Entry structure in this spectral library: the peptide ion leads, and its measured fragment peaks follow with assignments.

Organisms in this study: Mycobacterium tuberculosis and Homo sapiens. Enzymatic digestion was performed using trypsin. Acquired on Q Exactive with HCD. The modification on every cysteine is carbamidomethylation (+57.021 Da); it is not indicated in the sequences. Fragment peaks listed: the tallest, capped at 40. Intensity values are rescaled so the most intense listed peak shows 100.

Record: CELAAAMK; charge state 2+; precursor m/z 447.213
104.053 = 7 [immonium M]
129.102 = 18 [y1-18]
130.086 = 14 [y1-17]
133.043 = 15 [a1]
133.086 = 7
147.112 = 19 [y1]
149.023 = 10
167.055 = 11
184.049 = 100
185.128 = 6
199.053 = 15
199.071 = 6
214.118 = 11 [internal AAA]
223.063 = 7
225.043 = 6
225.090 = 12
227.048 = 8
230.150 = 6
251.085 = 32
256.165 = 7 [internal LAA]
262.085 = 22 [a2]
273.053 = 12
278.153 = 13 [y2]
290.080 = 14 [b2]
294.147 = 8
327.201 = 7 [internal LAAA]
349.189 = 10 [y3]
358.143 = 6
359.027 = 14
360.028 = 18
361.025 = 31
365.185 = 9
372.222 = 15
386.136 = 15
420.226 = 10 [y4]
436.221 = 19
443.259 = 15
491.264 = 20 [y5]
507.259 = 20
604.348 = 21 [y6]
Confidence in the match: secure